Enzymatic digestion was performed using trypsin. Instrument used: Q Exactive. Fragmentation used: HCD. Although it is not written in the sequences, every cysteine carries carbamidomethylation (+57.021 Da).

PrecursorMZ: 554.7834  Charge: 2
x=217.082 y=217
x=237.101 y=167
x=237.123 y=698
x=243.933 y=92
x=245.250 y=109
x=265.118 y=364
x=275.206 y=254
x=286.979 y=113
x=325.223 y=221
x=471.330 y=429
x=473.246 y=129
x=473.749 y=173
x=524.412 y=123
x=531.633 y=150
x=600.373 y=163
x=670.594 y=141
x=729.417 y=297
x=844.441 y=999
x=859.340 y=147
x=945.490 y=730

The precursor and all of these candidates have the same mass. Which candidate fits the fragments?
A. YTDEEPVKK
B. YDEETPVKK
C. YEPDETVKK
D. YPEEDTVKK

Best fit: A
b and y ions that find a matching peak: 8 for A, 4 for B, 3 for C and 3 for D.

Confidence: 0.99
Assignments:
217.082,int(TD)
237.123,a2
265.118,b2
275.206,y2
325.223,int(PVK)
471.330,y4
473.246,y8(2+)
600.373,y5
729.417,y6
844.441,y7
945.490,y8